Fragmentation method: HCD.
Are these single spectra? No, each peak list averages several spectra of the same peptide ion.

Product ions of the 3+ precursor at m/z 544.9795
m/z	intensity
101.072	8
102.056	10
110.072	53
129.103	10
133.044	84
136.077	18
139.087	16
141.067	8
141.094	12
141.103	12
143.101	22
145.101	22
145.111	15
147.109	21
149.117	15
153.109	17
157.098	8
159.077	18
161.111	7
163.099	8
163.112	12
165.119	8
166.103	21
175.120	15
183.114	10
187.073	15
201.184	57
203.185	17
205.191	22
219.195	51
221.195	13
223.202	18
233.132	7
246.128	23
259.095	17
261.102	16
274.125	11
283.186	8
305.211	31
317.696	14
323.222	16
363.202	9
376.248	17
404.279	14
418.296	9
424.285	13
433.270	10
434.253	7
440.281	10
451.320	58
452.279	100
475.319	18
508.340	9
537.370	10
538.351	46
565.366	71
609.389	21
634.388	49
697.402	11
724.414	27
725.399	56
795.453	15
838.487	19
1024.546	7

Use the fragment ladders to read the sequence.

Given a precursor m/z of 544.9795 and a charge of 3+, the neutral mass equals 1631.917 Da.

For the y series, read from the C-terminus and start from water plus a proton (19.018):
y1 451.320: +432.302 = K(+304.21)
y2 538.351: +87.031 = S
y3 609.389: +71.038 = A
y4 724.414: +115.025 = D
y5 795.453: +71.039 = A
Taking the last y ion from MH+ leaves 837.47 = a gap of unknown composition

The b series goes from the N-terminus, and its starting value is a proton (1.007):
b1 452.279: +451.272 = F with the terminal +304.21
b2 565.366: +113.087 = L/I
b(n) 725.399: +160.033 = possibly C + G (order not shown)
b(n) 838.487: +113.088 = L/I
b(n) 1024.546: +186.059 = possibly A + D, or E + G (order not shown)
The gap from the last b ion to the whole peptide (MH+, less water) is 590.37, which corresponds to a gap of unknown composition

Partial sequence: [iTRAQ8plex]-FL{160.033}LADASK[iTRAQ8plex]. L = Leu or Ile.

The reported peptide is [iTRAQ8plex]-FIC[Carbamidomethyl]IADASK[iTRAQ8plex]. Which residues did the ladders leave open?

C[Carbamidomethyl] accounts for the 160.033 gap (calc. 160.031).
The peptide's calculated mass is 1631.917 Da.

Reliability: confident
Assignments: 451.320 y1, 538.351 y2, 609.389 y3, 724.414 y4, 795.453 y5, 452.279 b1, 565.366 b2, 725.399 b3, 838.487 b4, 1024.546 b6, 424.285 a1, 537.370 a2, 697.402 a3, 133.044 imm C(cam), 305.211 whole tag